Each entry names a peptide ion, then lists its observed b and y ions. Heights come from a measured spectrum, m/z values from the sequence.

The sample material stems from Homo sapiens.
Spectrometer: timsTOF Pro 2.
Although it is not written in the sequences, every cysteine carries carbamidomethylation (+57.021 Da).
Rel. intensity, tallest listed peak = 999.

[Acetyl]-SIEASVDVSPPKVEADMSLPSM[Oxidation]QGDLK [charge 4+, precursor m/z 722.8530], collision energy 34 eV
446.216(282) (y8^2)
611.794(622) (y11^2)
626.825(452) (b12^2)
769.347(638) (y14^2)
776.399(324) (b15^2)
794.371(999) (y7)
843.409(330) (b8)
899.432(893) (b17^2)
1027.494(590) (b10)
1091.533(675) (b21^2)
1091.540(356) (y10)
1130.545(250) (y21^2)
1165.051(446) (b22^2)
1180.080(457) (y22^2)
1222.581(282) (y11)
1223.596(266) (y23^2)
1259.114(330) (y24^2)
1408.645(64) (y13)

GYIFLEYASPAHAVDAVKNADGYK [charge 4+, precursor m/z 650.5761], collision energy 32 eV
367.198(601) (y3)
481.245(714) (b4)
482.225(623) (y4)
594.329(714) (b5)
667.305(346) (y6)
694.352(871) (y13^2)
729.870(924) (y14^2)
778.397(894) (y15^2)
795.400(390) (y7)
821.913(999) (y16^2)
857.431(939) (y17^2)
886.435(616) (b7)
894.468(586) (y8)
938.963(796) (y18^2)
957.472(826) (b8)
1003.484(683) (y19^2)
1060.026(466) (y20^2)
1250.638(428) (y12)

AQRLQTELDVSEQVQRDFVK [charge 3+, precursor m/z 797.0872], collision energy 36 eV
246.181(392) (y2)
393.250(421) (y3)
470.764(291) (b8^2)
528.278(501) (b9^2)
597.347(225) (b5)
749.878(349) (b13^2)
792.436(356) (y6)
799.413(490) (b14^2)
827.437(76) (b7)
863.442(200) (b15^2)
999.006(298) (b17^2)
1055.548(356) (b9)
1072.540(352) (b18^2)
1095.579(320) (y18^2)
1122.074(999) (b19^2)
1154.616(94) (b10)
1235.638(243) (y10)

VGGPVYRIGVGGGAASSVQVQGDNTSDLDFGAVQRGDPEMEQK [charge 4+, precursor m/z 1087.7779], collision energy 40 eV
275.171(514) (y2)
535.254(492) (y4)
585.325(720) (b13^2)
656.362(999) (b15^2)
743.394(514) (b17^2)
761.350(535) (y6)
842.488(392) (b8)
856.958(714) (b19^2)
906.492(293) (b20^2)
970.521(949) (b21^2)
999.032(785) (b22^2)
1089.499(871) (y9)
1176.524(507) (y21^2)
1205.035(442) (y22^2)
1269.064(478) (y23^2)
1382.628(264) (y25^2)

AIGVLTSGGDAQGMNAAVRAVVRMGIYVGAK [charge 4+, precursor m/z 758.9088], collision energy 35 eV
242.150(734) (b3)
341.218(923) (b4)
454.302(613) (b5)
555.350(772) (b6)
830.988(848) (y16^2)
871.452(757) (b10)
920.970(923) (b20^2)
970.505(923) (b21^2)
982.040(885) (y19^2)
1046.069(893) (y20^2)
1081.588(379) (y21^2)
1139.101(999) (y22^2)
1167.612(855) (y23^2)
1196.123(613) (y24^2)
1239.639(787) (y25^2)
1290.163(492) (y26^2)

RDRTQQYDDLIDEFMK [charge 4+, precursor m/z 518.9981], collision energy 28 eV
329.175(833) (b5^2)
393.204(479) (b6^2)
425.222(479) (y3)
448.233(792) (y7^2)
474.736(447) (b7^2)
532.249(544) (b8^2)
554.264(475) (y4)
589.763(999) (b9^2)
646.305(455) (b10^2)
669.291(406) (y5)
702.847(386) (b11^2)
760.360(569) (b12^2)
782.375(333) (y6)
824.882(264) (b13^2)

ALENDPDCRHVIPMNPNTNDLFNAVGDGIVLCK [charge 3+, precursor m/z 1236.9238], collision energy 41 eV
519.296(465) (y4)
543.241(725) (b5)
960.518(725) (y9)
1145.054(876) (y21^2)
1405.751(999) (y13)

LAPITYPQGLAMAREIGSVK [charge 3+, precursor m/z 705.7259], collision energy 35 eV
395.265(268) (b4)
503.319(320) (y5)
616.345(317) (y12^2)
728.901(999) (y14^2)
810.432(317) (y15^2)
860.956(630) (y16^2)
917.498(349) (y17^2)
966.025(297) (y18^2)
990.540(140) (y9)
1001.543(209) (y19^2)
1456.794(163) (y14)